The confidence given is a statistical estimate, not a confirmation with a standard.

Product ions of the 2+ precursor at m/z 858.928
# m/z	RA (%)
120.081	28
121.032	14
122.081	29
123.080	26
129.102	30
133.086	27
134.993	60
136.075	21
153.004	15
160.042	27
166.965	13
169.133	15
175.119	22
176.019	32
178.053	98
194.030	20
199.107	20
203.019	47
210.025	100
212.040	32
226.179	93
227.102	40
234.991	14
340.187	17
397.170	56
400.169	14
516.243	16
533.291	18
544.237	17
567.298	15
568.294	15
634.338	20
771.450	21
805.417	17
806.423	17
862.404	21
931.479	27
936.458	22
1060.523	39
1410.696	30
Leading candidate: [Gln->pyro-Glu]-QIGDFIEC[Carbamidomethyl]PLC[Carbamidomethyl]LLR, 90%
Modifications: cyclisation to pyroglutamate on the N-terminus, carbamidomethylation on C8 and carbamidomethylation on C11; Chemical formula: C76H121N19O22S2; Backbone bonds with an ion: 6 of 13; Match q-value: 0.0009; Species: Mus musculus; Residues the ladder does not order: Q1-D4, P9-L13
Identified fragments: y1 (175.119); y6 (771.450); y7 (931.479); y8 (1060.523); b4 (397.170); b5 (544.237); a5 (516.243); imm(F) (120.081)

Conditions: Sample: Mus musculus. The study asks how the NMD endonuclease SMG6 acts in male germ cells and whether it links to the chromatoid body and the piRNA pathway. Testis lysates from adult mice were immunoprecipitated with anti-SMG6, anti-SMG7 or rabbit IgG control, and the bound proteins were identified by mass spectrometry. Experimental condition: material: testis lysate; treatment: immunoprecipitation with anti-SMG7. Cleavage enzyme: trypsin. MS2 spectra: HCD, acquired on LTQ Orbitrap Elite.